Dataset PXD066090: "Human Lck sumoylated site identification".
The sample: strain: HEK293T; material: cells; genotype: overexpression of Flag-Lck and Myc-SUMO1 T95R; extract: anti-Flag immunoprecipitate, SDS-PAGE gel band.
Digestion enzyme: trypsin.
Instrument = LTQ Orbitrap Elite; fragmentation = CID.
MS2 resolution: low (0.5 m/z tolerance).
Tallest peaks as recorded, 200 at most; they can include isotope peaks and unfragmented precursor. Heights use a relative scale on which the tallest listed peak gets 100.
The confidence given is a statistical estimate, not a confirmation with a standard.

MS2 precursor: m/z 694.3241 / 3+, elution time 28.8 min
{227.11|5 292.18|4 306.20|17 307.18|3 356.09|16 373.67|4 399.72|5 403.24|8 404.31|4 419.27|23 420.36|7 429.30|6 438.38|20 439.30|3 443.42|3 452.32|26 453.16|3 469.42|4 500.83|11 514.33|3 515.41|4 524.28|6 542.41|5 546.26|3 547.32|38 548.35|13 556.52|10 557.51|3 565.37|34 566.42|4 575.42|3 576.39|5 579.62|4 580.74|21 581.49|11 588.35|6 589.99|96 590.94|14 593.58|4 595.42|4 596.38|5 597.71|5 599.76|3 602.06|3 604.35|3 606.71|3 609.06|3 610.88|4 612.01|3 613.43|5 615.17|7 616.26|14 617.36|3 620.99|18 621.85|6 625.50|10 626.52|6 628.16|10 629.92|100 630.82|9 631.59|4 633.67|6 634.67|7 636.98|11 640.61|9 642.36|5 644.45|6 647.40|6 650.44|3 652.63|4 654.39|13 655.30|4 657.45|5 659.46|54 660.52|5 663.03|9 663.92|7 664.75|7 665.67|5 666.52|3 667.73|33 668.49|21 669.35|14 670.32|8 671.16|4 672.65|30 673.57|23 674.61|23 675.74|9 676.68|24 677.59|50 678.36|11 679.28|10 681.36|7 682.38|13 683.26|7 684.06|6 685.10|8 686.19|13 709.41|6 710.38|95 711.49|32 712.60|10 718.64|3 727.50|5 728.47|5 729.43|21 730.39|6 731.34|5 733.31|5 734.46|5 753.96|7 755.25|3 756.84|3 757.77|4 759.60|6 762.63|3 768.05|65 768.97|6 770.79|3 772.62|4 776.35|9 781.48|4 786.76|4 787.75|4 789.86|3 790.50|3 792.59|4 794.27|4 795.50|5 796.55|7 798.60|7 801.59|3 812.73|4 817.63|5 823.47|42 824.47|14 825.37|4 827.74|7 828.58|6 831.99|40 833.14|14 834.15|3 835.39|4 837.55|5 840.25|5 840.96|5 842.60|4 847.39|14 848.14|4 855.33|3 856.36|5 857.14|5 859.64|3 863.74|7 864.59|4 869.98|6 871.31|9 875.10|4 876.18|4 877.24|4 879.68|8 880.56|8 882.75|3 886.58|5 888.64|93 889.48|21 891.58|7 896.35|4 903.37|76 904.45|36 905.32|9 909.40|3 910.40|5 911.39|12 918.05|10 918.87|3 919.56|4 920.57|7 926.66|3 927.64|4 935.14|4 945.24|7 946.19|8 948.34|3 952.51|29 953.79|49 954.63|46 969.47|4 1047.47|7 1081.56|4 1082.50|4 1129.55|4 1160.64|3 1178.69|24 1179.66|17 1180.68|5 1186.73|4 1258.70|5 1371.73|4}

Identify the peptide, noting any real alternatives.
1) M[Oxidation]VRPDNC[Propionamide]PEELYQLMR: 90%

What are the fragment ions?
b10(2+) at 629.92; y9(2+) at 589.99; y5 at 710.38; b14(2+) at 888.64; b7 at 903.37; b12(2+) at 768.05; b15(2+) at 953.79; y6 at 823.47; b13(2+) at 831.99; y4 at 547.32; b7 M+1 at 904.45; b9(2+) at 565.37; y5 M+1 at 711.49; y7 at 952.51; b7(2+) at 452.32; y9 at 1178.69; y3 at 419.27; b6 at 729.43; b10-H2O(2+) at 620.99; y2 at 306.20; y9 M+1 at 1179.66; y6 M+1 at 824.47; b11(2+) at 686.19; y4 M+1 at 548.35; b8(2+) at 500.83; y14(2+) at 918.05; b3 at 403.24; y3 M+1 at 420.36; b6 M+1 at 730.39; b9 at 1129.55; y8 at 1081.56

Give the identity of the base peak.
The signal at m/z 629.92 corresponds to b10(2+), namely the first 10 residues (MVRPDNCPEE), charge 2+.

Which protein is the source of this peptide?
Tyrosine-protein kinase Lck (LCK, P06239), residues 459 to 474.

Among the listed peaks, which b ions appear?
b3, b6, b7, b8, b9, b10, b11, b12, b13, b14 and b15.

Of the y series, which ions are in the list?
y2, y3, y4, y5, y6, y7, y8, y9 and y14.